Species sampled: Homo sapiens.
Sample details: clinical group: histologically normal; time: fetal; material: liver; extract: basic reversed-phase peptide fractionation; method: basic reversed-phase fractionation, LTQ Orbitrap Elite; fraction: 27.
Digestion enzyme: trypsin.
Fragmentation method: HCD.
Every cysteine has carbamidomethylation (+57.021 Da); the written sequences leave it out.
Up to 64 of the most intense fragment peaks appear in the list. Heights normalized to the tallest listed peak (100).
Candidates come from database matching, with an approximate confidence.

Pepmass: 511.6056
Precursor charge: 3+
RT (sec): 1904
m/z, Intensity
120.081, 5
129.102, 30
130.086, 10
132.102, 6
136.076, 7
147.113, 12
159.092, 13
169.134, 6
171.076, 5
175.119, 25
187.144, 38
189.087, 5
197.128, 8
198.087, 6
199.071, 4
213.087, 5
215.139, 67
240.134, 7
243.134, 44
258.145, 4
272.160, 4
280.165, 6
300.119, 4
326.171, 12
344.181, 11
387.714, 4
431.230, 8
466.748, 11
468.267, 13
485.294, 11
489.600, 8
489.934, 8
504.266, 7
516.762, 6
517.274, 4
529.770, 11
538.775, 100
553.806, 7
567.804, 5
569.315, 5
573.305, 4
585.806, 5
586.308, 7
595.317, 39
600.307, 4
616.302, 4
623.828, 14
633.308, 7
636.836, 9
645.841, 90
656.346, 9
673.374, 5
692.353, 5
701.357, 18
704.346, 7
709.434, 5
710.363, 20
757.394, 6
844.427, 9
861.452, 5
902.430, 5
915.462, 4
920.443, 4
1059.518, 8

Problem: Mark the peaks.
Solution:
175.119	y1+
485.294	y4+
673.374	y6+
387.714	y7++
861.452	y8+
431.230	y8++
466.748	y9++
538.775	y11++
595.317	y12++
645.841	y13++
710.363	y14++
243.134	b2+
344.181	b3+
468.267	y4-NH3+
569.315	y5-NH3+
656.346	y6-NH3+
757.394	y7-NH3+
844.427	y8-NH3+
915.462	y9-NH3+
1059.518	y11-NH3+
529.770	y11-H2O++
586.308	y12-H2O++
636.836	y13-H2O++
701.357	y14-H2O++
326.171	b3-H2O+
215.139	a2+
171.076	ST-H2O internal
189.087	ST internal
240.134	LGS-H2O internal
258.145	LGS internal
272.160	TLG internal

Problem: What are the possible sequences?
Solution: LETLGSASTSTPGRR, 99%

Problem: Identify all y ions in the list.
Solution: y1, y4, y6, y7, y8, y9, y11, y12, y13 and y14.

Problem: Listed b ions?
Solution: b2 and b3.